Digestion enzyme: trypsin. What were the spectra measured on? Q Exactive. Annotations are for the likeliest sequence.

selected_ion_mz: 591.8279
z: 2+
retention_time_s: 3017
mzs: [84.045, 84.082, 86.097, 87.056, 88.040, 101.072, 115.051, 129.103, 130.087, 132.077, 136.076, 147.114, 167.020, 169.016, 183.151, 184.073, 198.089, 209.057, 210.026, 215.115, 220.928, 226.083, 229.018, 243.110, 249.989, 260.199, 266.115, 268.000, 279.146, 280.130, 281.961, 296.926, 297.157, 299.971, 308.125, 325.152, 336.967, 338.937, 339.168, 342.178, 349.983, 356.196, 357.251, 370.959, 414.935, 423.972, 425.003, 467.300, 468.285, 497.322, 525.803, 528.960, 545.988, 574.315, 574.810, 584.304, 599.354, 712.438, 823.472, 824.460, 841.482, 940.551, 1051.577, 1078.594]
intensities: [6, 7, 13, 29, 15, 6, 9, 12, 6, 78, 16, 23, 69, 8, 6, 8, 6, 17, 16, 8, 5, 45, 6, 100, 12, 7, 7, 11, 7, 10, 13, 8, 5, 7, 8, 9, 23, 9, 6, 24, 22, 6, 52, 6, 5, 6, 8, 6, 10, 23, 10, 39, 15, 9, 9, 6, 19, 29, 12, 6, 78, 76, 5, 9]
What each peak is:
- y1, 147.114
- y2, 260.199
- y3, 357.251
- y5, 599.354
- y6, 712.438
- y7, 841.482
- y8, 940.551
- b2, 243.110
- b3, 342.178
- b5, 584.304
- y1-H2O, 129.103
- y1-NH3, 130.087
- y4-H2O, 467.300
- y4-NH3, 468.285
- y7-H2O, 823.472
- y7-NH3, 824.460
- y9-NH3, 1051.577
- y9-H2O²⁺, 525.803
- b2-NH3, 226.083
- b3-NH3, 325.152
- a1, 87.056
- a2, 215.115
- int(LNQ), 356.196
- imm. E-H2O, 84.045
- imm. K-NH3, 84.082
- imm. L/I, 86.097
- imm. Q, 101.072
Leading candidate: NQVELNQPIK, probability 0.99
Mods: none
Elemental formula: C51H87N15O17
Intensity explained: 53%
Cleavages seen: 7 of 9
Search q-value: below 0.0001
Order not shown by the fragments: N1-Q2, N6-Q7